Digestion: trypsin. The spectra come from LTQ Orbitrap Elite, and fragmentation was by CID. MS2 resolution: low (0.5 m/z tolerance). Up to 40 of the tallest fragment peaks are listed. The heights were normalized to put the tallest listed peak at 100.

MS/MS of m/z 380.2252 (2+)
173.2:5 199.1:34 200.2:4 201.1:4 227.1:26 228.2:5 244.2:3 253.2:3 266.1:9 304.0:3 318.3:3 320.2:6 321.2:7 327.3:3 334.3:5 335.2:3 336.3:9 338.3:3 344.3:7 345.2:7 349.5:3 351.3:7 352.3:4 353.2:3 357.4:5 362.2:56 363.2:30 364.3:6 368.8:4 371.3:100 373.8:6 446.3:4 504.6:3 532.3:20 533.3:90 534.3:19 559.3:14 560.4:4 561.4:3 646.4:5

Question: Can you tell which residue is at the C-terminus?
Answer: K, that is, lysine.

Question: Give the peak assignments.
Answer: 244.2 y2, 446.3 y4, 533.3 y5, 646.4 y6, 227.1 b2, 199.1 a2, 371.3 precursor-H2O 2+, 534.3 y5 M+1

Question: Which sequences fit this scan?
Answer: LLSAMPK
Assignment confidence: very likely, 90%

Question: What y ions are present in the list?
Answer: y2, y4, y5 and y6.

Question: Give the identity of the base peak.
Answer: At m/z 371.3: precursor-H2O 2+, corresponding to the whole peptide after loss of water.

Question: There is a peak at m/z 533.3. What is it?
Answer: m/z: 533.3 | Ion: y5 | Description: the last 5 residues (SAMPK), charge 1+